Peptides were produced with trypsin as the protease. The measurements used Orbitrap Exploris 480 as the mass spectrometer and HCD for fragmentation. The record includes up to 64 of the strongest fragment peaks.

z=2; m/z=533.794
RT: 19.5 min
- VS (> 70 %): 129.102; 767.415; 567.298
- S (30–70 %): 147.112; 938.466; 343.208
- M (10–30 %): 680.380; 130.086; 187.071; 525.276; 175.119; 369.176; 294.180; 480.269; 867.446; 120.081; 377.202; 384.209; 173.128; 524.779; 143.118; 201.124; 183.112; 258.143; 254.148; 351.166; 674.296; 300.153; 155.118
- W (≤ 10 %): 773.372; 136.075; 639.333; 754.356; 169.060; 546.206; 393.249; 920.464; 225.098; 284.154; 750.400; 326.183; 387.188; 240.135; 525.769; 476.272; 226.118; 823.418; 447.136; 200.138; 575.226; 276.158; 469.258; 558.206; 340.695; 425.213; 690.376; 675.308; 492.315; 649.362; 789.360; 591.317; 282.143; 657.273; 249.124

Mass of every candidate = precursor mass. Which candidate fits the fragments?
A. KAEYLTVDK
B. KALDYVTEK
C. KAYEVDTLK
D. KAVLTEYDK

B. Matched b and y ions by option: 5 for A, 12 for B, 7 for C and 5 for D.

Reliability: confident
Peaks accounted for: y1-H2O+ (129.102), y1-NH3+ (130.086), immonium Y (136.075), y1+ (147.112), b2-NH3+ (183.112), b2+ (200.138), y2-H2O+ (258.143), y2+ (276.158), y6-NH3++ (369.176), y3+ (377.202), y7-H2O++ (425.213), y4+ (476.272), parent-H2O++ (524.779), parent-NH3++ (525.276), b5+ (591.317), y5+ (639.333), b6+ (690.376), y6+ (754.356), y7+ (867.446), b8+ (920.464), y8+ (938.466)
Further peaks fit a co-eluting peptide: EGISISHPAR [z=2] - y1+ (175.119), b2+ (187.071), b3+ (300.153), y3+ (343.208), b4+ (387.188), y4+ (480.269), y5+ (567.298), y6+ (680.380), y7+ (767.415)